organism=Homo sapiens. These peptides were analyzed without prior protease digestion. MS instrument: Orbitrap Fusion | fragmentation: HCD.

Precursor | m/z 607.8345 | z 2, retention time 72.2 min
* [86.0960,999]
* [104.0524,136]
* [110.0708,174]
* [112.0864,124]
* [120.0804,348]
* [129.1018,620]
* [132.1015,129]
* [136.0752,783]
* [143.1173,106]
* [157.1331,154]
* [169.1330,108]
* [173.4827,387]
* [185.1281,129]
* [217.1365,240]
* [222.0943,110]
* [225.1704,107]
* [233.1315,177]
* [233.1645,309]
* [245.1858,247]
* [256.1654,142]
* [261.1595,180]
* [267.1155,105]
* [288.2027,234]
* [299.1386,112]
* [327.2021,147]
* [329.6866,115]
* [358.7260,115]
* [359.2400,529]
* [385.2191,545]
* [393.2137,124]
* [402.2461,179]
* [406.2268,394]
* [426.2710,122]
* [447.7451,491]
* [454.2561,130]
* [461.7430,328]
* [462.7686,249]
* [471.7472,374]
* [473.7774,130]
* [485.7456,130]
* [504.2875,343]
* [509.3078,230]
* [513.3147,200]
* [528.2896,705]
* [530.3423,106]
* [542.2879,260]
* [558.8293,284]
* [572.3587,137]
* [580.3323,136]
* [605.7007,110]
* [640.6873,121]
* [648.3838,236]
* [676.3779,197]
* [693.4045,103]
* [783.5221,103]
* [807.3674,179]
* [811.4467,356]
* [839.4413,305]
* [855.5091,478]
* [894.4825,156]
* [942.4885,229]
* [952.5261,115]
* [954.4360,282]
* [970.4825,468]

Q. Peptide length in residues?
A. Length: 9 residues.

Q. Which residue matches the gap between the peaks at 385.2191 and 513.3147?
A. Delta = 128.0956; match: lysine (K) (residue mass 128.0950).

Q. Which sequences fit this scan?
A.
1. RLDKYYMLI (99%)

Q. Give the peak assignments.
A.
L/I immonium 86.0960
Y immonium 136.0752
b3 385.2191
b7 970.4825
a6 811.4467
b6 839.4413
b8^2+ 542.2879
y2 245.1858
a5 648.3838
a7 942.4885
b4 513.3147
b5 676.3779
M immonium 104.0524
b7^2+ 485.7456
y1 132.1015
R-17 immonium 112.0864
b5-18^2+ 329.6866

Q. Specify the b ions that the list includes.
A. b3, b4, b5, b6, b7 and b8.

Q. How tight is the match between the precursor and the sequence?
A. Taking 607.8337 as the calculated m/z, the error equals +1.3 ppm.